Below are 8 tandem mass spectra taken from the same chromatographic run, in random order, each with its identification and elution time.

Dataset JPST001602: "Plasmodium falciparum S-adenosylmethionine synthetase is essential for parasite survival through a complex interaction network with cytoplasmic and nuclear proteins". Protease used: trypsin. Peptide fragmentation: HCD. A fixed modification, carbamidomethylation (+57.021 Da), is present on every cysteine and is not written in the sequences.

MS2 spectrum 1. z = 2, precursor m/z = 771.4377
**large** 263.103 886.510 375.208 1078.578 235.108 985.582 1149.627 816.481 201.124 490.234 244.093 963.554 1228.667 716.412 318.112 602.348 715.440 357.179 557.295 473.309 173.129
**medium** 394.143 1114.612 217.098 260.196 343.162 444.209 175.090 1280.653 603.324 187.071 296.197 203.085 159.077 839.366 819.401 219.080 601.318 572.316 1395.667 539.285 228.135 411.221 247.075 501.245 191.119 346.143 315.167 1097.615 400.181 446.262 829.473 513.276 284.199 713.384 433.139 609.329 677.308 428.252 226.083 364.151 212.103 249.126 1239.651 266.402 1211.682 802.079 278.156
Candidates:
#1 LSINEVGLLIDPMK - 99%
Peak identities: a_2 173.129 | b_2 201.124 | y_2 278.156 | int(GLL) 284.199 | b_3-H2O 296.197 | int(SIN) 315.167 | int(NEV) 343.162 | int(INE) 357.179 | y_3 375.208 | int(NEVG) 400.181 | b_4-NH3 411.221 | b_4 428.252 | int(SINE) 444.209 | y_4 490.234 | b_5-H2O 539.285 | b_5 557.295 | y_5 603.324 | b_7 713.384 | y_6 716.412 | y_8 886.510 | y_9 985.582 | y_10 1114.612 | y_11 1228.667
Looks chimeric with: FDMADFTIENVLK (2+), giving y_2 260.196 | b_2 263.103 | b_3 394.143 | y_4 473.309 | y_6 715.440 | y_7 816.481 | y_8 963.554 | y_9 1078.578 | y_10 1149.627 | y_11 1280.653
tR = 42.9 min

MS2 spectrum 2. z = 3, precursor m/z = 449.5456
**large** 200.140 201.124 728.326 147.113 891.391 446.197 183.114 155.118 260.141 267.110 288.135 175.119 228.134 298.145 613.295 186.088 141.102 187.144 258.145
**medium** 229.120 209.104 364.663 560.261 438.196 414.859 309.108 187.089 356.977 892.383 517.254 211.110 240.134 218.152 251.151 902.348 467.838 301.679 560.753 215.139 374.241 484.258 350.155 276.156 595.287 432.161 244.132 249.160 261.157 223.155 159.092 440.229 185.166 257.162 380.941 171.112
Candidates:
#1 NLDLYDEHEAK - 99%
Peak identities: y_1 147.113 | a_2 200.140 | y_2-NH3 201.124 | b_2-NH3 211.110 | y_2 218.152 | b_2 228.134 | int(LD) 229.120 | int(EH) 267.110 | y_5-H2O^2 298.145 | y_6^2 364.663 | y_7^2 446.197 | y_4 484.258 | y_9^2 560.261 | y_5-H2O 595.287 | y_5 613.295 | y_6 728.326 | y_7 891.391
tR = 21.0 min

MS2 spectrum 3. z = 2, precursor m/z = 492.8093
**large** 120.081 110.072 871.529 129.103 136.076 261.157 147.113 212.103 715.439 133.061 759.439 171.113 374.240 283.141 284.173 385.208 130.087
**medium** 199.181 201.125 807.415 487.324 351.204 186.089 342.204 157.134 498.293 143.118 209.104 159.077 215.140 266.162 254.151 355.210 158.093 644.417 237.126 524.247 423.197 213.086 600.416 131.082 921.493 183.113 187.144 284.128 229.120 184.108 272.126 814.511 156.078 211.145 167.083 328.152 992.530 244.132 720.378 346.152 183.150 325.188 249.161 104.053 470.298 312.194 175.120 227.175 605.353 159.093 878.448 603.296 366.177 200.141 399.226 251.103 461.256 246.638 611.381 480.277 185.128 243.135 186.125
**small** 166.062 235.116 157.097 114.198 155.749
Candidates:
#1 IGVDILINK - 99%
Peak identities: y_1-H2O 129.103 | y_1-NH3 130.087 | a_2 143.118 | y_1 147.113 | b_2 171.113 | y_2-NH3 244.132 | y_2 261.157 | int(GVD) 272.126 | int(DIL) 342.204 | y_3 374.240 | b_4 385.208 | y_4-NH3 470.298 | b_5-H2O 480.277 | y_4 487.324 | b_5 498.293 | y_5 600.416 | b_6 611.381 | y_6 715.439 | y_7 814.511 | y_8 871.529
tR = 32.4 min

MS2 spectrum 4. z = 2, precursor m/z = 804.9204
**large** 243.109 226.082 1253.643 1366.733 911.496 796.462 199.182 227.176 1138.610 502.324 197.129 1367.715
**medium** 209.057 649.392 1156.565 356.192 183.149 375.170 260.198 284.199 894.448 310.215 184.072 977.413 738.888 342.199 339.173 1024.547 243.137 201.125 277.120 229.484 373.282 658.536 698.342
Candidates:
#1 NQLDNLDFFELLK - 99%
Peak identities: int(LL-CO) 199.182 | b_2-NH3 226.082 | int(LL) 227.176 | b_2 243.109 | y_2 260.198 | int(FE) 277.120 | b_3 356.192 | y_3 373.282 | y_4 502.324 | y_5 649.392 | b_6 698.342 | y_12-H2O^2 738.888 | y_6 796.462 | y_7-NH3 894.448 | y_7 911.496 | y_9 1138.610 | y_10 1253.643 | y_11 1366.733
tR = 45.5 min

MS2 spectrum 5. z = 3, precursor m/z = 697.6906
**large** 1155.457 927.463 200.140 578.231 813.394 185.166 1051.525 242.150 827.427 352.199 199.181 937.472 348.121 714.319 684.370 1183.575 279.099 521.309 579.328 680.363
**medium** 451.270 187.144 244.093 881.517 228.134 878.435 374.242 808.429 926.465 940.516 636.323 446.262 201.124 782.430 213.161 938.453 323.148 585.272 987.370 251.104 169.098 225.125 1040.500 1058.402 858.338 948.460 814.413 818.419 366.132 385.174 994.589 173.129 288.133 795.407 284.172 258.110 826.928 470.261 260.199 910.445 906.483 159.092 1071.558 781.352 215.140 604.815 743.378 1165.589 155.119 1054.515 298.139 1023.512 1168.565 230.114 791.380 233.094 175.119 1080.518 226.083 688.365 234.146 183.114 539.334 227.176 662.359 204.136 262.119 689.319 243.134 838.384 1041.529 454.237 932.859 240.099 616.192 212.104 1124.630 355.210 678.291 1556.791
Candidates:
#1 TIHVQTQENINEYFNIK - 99%
Peak identities: a_2 187.144 | b_2 215.140 | y_2 260.199 | b_3 352.199 | y_3 374.242 | b_4 451.270 | y_4 521.309 | b_5 579.328 | b_6-H2O 662.359 | b_6 680.363 | y_5 684.370 | y_6-H2O 795.407 | b_7 808.429 | y_7-NH3 910.445 | y_7 927.463 | b_8 937.472 | y_8-NH3 1023.512 | b_9 1051.525
tR = 30.8 min

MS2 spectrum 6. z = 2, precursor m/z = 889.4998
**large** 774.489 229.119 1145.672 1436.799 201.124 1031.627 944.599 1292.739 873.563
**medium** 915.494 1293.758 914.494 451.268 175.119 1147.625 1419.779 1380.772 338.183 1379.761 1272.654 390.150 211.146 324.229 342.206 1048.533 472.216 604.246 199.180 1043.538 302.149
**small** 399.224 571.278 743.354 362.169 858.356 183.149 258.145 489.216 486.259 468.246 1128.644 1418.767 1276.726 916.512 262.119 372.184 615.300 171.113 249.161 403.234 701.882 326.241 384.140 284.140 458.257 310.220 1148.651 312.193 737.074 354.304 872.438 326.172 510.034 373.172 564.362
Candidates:
#1 DLLGSFNSAVPLIIYR - 99%
Peak identities: int(LG) 171.113 | y_1 175.119 | int(PL-CO) 183.149 | a_2 201.124 | int(PL) 211.146 | b_2 229.119 | int(LGS) 258.145 | int(FN) 262.119 | int(PLI) 324.229 | y_2 338.183 | b_3 342.206 | b_4 399.224 | y_3 451.268 | b_5-H2O 468.246 | b_5 486.259 | y_6 774.489 | y_7 873.563 | y_8 944.599 | y_9 1031.627 | y_10-NH3 1128.644 | y_10 1145.672 | y_11 1292.739 | y_12 1379.761 | y_12 M+1 1380.772 | y_13-NH3 1419.779 | y_13 1436.799
tR = 45.6 min

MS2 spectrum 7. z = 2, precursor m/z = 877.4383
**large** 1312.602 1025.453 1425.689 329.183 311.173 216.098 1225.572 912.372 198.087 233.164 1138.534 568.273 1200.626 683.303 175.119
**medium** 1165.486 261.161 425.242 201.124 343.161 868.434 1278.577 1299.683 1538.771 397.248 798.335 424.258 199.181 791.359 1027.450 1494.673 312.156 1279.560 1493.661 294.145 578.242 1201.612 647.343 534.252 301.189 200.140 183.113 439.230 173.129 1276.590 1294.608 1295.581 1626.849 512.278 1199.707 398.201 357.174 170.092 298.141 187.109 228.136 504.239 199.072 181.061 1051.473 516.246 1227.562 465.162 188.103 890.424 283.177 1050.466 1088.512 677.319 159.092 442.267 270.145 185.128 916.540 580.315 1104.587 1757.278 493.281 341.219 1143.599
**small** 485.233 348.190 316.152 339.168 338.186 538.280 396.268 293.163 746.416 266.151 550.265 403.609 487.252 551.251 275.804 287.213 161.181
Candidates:
#1 QSIISSIINDDETYR - 99%
Peak identities: int(SI-CO) 173.129 | y_1 175.119 | int(SI-H2O) 183.113 | a_2 188.103 | b_2-H2O 198.087 | b_2-NH3 199.072 | int(IN-CO) 200.140 | int(SI) 201.124 | b_2 216.098 | int(IN) 228.136 | a_3 301.189 | b_3-H2O 311.173 | b_3-NH3 312.156 | b_3 329.183 | y_2 338.186 | int(IIN) 341.219 | int(IND) 343.161 | b_4-H2O 424.258 | b_4-NH3 425.242 | y_3 439.230 | b_4 442.267 | b_5-NH3 512.278 | y_4-H2O 550.265 | y_4-NH3 551.251 | y_4 568.273 | y_5 683.303 | y_6 798.335 | precursor-H2O^2 868.434 | y_7 912.372 | y_8 1025.453 | y_9 1138.534 | y_10 1225.572 | y_11-NH3 1295.581 | y_11 1312.602 | y_12 1425.689 | y_13 1538.771
tR = 35.0 min

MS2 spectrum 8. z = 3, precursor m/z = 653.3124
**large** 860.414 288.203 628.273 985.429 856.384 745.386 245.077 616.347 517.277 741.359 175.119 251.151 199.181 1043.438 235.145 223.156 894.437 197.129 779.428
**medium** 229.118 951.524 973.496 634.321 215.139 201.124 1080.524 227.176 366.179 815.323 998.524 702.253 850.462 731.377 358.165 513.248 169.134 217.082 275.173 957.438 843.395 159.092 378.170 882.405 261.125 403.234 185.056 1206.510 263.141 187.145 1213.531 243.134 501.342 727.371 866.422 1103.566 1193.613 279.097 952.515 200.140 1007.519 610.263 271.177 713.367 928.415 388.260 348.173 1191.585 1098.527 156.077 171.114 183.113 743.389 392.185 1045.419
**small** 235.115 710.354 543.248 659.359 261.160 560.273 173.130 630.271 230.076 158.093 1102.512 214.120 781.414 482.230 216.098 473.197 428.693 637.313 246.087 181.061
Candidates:
#1 HIDFDIDEIDEVNDLR - 99%
Peak identities: y_1-NH3 158.093 | y_1 175.119 | int(ID-CO) 201.124 | int(VN) 214.120 | int(EI-CO) 215.139 | int(DE-CO) 217.082 | a_2 223.156 | int(ID) 229.118 | int(ND) 230.076 | int(EI) 243.134 | int(DE) 245.077 | b_2 251.151 | y_2-NH3 271.177 | y_2 288.203 | b_3-H2O 348.173 | int(IDE) 358.165 | b_3 366.179 | y_3 403.234 | b_7^2 428.693 | b_4 513.248 | y_4 517.277 | b_5-H2O 610.263 | y_5 616.347 | b_5 628.273 | a_6 713.367 | y_6-H2O 727.371 | b_6 741.359 | y_6 745.386 | y_7-NH3 843.395 | b_7 856.384 | y_7 860.414 | a_8 957.438 | y_8 973.496 | b_8 985.429 | b_9 1098.527 | b_10 1213.531
Looks chimeric with: KVNYEPYLTAYDLIGAK (3+), giving y_3 275.173 | y_4 388.260 | y_5 501.342 | b_5 634.321 | b_6 731.377 | y_7 779.428 | b_7 894.437 | y_9 951.524 | b_8 1007.519
tR = 35.3 min